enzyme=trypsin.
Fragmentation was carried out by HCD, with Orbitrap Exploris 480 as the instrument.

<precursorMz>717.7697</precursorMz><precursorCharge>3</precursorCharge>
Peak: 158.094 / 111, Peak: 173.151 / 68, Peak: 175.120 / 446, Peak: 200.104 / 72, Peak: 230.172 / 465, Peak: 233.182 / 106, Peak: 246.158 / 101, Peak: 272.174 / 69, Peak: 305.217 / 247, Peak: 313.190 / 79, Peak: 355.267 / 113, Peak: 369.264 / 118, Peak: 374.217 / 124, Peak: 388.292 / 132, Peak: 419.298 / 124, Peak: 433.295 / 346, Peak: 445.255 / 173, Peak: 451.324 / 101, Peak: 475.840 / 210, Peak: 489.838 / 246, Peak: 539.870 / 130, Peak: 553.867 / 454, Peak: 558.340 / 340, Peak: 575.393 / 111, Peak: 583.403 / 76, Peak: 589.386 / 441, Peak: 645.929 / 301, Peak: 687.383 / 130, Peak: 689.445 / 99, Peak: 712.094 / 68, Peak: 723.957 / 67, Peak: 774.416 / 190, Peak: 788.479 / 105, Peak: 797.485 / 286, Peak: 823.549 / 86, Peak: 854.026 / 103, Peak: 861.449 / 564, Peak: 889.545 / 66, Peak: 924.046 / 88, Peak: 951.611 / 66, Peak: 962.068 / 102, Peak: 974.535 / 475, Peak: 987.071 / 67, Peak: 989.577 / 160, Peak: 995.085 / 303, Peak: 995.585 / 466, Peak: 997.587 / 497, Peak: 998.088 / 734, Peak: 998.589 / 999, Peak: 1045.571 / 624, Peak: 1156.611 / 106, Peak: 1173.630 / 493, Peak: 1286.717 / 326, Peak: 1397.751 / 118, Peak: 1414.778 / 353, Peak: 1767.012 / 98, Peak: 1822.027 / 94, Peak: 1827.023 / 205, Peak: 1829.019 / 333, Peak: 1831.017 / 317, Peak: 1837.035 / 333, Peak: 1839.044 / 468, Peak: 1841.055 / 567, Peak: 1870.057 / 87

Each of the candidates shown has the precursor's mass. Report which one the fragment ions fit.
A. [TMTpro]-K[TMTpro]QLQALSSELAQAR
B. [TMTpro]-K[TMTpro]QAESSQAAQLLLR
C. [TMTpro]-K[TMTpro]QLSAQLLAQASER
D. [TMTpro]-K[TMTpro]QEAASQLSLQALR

Final answer: A, [TMTpro]-K[TMTpro]QLQALSSELAQAR. b and y ions matched: 23 for A, 5 for B, 9 for C and 5 for D.

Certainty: 0.99
Fragment ions: 158.094 (y(1)-NH3), 175.120 (y(1)), 200.104 (internal QA), 246.158 (y(2)), 305.217 (whole tag), 313.190 (internal LQA), 369.264 (b(1)^2+), 374.217 (y(3)), 433.295 (b(2)^2+), 445.255 (y(4)), 489.838 (b(3)^2+), 553.867 (b(4)^2+), 558.340 (y(5)), 589.386 (b(5)^2+), 645.929 (b(6)^2+), 687.383 (y(6)), 689.445 (b(7)^2+), 712.094 (precursor-NH3^3+), 723.957 (b(8)-H2O^2+), 774.416 (y(7)), 788.479 (b(9)-H2O^2+), 797.485 (b(9)^2+), 854.026 (b(10)^2+), 861.449 (y(8)), 889.545 (b(11)^2+), 974.535 (y(9)), 1045.571 (y(10)), 1156.611 (y(11)-NH3), 1173.630 (y(11)), 1286.717 (y(12)), 1397.751 (y(13)-NH3), 1414.778 (y(13))